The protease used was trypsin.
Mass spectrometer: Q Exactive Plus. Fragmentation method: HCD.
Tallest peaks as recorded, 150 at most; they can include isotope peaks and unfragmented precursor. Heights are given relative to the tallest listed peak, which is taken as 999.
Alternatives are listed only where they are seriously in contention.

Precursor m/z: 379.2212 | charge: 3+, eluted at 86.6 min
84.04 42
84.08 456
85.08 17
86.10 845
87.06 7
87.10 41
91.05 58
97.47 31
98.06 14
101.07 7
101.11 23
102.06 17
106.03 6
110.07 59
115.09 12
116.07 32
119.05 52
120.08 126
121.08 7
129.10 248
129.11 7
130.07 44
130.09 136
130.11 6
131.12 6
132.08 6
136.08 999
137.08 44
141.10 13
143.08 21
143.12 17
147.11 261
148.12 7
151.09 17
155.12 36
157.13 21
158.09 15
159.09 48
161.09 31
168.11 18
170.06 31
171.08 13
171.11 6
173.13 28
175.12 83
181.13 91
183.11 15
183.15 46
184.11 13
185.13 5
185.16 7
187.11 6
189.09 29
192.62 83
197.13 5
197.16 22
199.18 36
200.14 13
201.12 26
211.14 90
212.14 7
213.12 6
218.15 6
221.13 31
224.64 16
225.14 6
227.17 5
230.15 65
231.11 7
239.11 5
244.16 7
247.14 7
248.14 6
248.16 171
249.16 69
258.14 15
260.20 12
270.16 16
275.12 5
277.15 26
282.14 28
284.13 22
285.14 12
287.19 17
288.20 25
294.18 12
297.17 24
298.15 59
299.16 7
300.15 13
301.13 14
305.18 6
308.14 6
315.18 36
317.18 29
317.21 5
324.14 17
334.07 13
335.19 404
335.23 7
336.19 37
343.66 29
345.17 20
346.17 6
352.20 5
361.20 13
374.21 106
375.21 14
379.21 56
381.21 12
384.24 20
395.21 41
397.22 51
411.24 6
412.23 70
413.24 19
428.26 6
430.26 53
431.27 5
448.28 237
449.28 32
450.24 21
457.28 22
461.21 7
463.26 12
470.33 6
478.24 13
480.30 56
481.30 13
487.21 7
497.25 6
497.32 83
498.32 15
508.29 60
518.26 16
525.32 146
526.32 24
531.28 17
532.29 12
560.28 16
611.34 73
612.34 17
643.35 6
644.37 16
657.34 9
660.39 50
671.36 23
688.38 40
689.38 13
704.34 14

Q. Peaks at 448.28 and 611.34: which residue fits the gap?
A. The two peaks differ by 163.06; this matches tyrosine (Y), residue mass 163.06.

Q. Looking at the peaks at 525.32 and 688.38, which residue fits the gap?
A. Between the peaks lies a gap of 163.06, matching tyrosine (Y), for which the residue mass is 163.06.

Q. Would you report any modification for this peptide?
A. No modifications to list.

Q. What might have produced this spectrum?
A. KWPLYLSTK, probability 99%

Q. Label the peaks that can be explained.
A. imm(K-NH3) 84.08, imm(K-NH3) 13C 85.08, imm(L/I) 86.10, imm(L/I) 13C 87.10, a1 101.11, y2-NH3^2+ 116.07, y1-H2O 129.10, y1-NH3 130.09, imm(Y) 136.08, imm(Y) 13C 137.08, y1 147.11, y1 13C 148.12, b2^2+ 158.09, imm(W) 159.09, ST-CO internal 161.09, ST-H2O internal 171.08, LS-CO internal 173.13, LS-H2O internal 183.11, PL-CO internal 183.15, ST internal 189.09, LS internal 201.12, PL internal 211.14, y4^2+ 224.64, y4^2+ 13C 225.14, y2-H2O 230.15, y2 248.16, LY-CO internal 249.16, LY internal 277.15, a2 287.19, b2-H2O 297.17, b2-NH3 298.15, b2 315.18, y3-H2O 317.18, y3 335.19, y3 13C 336.19, PLY internal 374.21, PLY internal 13C 375.21, a3 384.24, b3-NH3 395.21, WPL internal 397.22, y7^2+ 411.24, b3 412.23, b3 13C 413.24, y4-H2O 430.26, y4-H2O 13C 431.27, y4 448.28, y4 13C 449.28, a4 497.32, a4 13C 498.32, b4-NH3 508.29, b4 525.32, b4 13C 526.32, y5 611.34, y5 13C 612.34, a5 660.39, b5-NH3 671.36, b5 688.38, b5 13C 689.38

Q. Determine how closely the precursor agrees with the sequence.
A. The calculated m/z is 379.2219, so the error is -1.7 ppm.